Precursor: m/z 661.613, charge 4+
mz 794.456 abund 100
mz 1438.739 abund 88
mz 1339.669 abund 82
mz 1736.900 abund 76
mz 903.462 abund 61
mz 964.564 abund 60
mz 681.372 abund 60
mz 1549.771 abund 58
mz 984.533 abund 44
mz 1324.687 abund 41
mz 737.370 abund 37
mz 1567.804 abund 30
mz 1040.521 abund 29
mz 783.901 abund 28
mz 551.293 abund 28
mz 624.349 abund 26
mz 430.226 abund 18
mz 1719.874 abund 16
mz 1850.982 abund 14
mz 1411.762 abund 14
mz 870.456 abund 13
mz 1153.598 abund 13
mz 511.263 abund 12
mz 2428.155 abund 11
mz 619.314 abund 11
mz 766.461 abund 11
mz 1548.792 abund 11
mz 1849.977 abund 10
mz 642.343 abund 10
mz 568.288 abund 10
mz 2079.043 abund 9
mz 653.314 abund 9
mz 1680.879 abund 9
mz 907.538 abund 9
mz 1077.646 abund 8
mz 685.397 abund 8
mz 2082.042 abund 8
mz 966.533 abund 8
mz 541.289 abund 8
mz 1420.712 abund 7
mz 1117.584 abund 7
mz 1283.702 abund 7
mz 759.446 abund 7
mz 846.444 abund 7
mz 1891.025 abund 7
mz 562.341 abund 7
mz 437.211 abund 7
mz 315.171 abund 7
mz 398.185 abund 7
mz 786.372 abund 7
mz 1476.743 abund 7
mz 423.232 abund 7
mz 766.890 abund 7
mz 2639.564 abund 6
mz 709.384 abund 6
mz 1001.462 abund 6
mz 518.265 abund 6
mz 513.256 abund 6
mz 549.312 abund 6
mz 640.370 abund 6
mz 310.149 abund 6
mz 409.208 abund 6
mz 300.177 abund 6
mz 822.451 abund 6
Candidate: M[+15.9949]HILLGLLGLQVGELHGNLSQTQR
Conf.: confident, 99%
Modifications: oxidation on M1 | Monoisotopic mass: 2642.4326 Da | Explained intensity: 65% | Bond coverage: 15 of 23 | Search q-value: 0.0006 | Taxon: Mus musculus | Order not fixed by the main ion series: M1-I3, G13-E14, N18-L19, S20-R24
Peak annotations: 794.456 is b7, 1438.739 is y13, 1339.669 is y12, 1736.900 is y16, 903.462 is y8, 964.564 is b9, 681.372 is b6, 1549.771 is y14-NH3, 1040.521 is y9, 783.901 is y14^2+, 624.349 is b5, 430.226 is LSQT internal, 1719.874 is y16-NH3, 1850.982 is y17 iso1, 1153.598 is y10, 511.263 is b4, 619.314 is y5, 766.461 is a7, 1548.792 is y14-H2O, 1849.977 is y17, 907.538 is b8, 1077.646 is b10, 846.444 is y7, 437.211 is GELH internal, 398.185 is b3

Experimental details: The sample was prepared from Mus musculus. Proximity-biotinylated lysates (1 mg) digested with LysC/trypsin; biotinylated peptides enriched with anti-biotin antibody beads; C18 Stage tips; nanoElute C18 90 min gradient; timsTOF Pro positive mode PASEF. The sample was digested using trypsin. The mass spectrometer was timsTOF Pro. The peak lists were processed by MaxQuant, which moves fragments of known charge to their 1+ m/z.